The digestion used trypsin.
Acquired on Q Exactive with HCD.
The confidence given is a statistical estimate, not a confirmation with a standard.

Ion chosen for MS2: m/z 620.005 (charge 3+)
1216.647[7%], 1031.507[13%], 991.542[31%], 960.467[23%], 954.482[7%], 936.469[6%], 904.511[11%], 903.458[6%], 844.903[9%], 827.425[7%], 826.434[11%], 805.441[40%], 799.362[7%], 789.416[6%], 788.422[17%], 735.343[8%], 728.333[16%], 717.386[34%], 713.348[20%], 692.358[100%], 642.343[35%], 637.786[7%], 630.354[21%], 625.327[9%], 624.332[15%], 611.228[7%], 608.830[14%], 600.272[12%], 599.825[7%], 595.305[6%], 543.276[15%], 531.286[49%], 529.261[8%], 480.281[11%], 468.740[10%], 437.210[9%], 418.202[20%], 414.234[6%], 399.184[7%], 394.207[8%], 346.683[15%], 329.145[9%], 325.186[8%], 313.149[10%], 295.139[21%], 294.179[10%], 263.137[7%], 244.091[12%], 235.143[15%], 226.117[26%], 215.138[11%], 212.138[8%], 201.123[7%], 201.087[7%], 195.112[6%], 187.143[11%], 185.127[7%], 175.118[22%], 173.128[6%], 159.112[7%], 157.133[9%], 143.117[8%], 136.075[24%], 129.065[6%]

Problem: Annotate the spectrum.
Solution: y6 = 692.358, y7 = 805.441, b6 = 642.343, y9 = 991.542, int PQ = 226.117, int PQS-H2O = 295.139, y7-NH3 = 788.422, y6(2+) = 346.683, b6-H2O = 624.332, b5 = 543.276, y11(2+) = 608.830, b2 = 215.138, y4 = 480.281, y8 = 904.511, a2 = 187.143, y2 = 294.179, int PQS = 313.149, int QAE = 329.145, b3-H2O = 325.186, int PDSV = 399.184, int AE = 201.087, b9 = 954.482, y11 = 1216.647, y11-H2O(2+) = 599.825, b9-H2O = 936.469, b4 = 414.234, y5 = 595.305

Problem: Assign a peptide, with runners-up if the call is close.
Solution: LTQAEVPQSVLPDSVFK
P(correct): 0.99